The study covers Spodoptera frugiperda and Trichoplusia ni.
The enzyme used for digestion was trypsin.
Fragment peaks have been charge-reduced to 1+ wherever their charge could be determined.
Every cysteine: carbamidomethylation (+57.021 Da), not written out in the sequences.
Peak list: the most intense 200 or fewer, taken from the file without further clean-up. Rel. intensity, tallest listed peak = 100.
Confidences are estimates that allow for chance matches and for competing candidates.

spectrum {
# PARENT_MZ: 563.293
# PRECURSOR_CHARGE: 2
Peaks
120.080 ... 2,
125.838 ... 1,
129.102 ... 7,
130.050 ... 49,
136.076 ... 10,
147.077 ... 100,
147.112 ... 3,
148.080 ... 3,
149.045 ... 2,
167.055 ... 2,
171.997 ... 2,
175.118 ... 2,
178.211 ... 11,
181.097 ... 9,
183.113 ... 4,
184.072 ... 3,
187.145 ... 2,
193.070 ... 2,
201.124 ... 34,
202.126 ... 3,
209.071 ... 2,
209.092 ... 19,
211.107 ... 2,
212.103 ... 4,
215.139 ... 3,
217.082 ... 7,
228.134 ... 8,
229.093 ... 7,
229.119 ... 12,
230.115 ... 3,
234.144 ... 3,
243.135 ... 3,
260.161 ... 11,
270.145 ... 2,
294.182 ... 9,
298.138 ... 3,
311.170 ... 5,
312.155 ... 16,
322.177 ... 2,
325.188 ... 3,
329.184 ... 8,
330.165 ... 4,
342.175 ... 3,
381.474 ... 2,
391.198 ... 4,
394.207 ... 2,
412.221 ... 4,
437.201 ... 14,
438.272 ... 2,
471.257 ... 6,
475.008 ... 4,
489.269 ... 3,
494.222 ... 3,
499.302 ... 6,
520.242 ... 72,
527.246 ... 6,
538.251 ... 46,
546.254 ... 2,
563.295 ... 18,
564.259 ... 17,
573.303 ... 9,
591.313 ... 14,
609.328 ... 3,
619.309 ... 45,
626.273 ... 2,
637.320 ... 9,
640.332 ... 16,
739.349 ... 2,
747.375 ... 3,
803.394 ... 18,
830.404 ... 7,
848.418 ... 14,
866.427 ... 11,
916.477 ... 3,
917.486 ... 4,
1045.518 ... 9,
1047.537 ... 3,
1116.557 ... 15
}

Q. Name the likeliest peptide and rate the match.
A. [-17.0265]-QPLDTVQTLQ
Confidence in the match: 99%

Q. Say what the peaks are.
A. {"130.05": "y1-NH3", "147.08": "y1", "148.08": "y1 iso1", "181.10": "a2", "183.11": "TV-H2O internal", "187.15": "TL-CO internal", "201.12": "TV internal", "202.13": "TV internal iso1", "209.09": "b2", "212.10": "QT-H2O internal", "215.14": "TL internal", "217.08": "DT internal", "228.13": "VQ internal", "229.12": "LD internal", "230.12": "QT internal", "243.14": "y2-NH3", "260.16": "y2", "294.18": "a3", "311.17": "TVQ-H2O internal", "312.16": "LDT-H2O internal", "322.18": "b3", "329.18": "TVQ internal", "330.17": "LDT internal", "437.20": "b4", "471.26": "y4-H2O", "489.27": "y4", "520.24": "b5-H2O", "538.25": "b5", "563.30": "prec(2+)", "609.33": "a6", "619.31": "b6-H2O", "637.32": "b6", "747.38": "b7-H2O", "848.42": "b8-H2O", "866.43": "b8", "917.49": "y8"}

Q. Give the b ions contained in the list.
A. b2, b3, b4, b5, b6 and b8.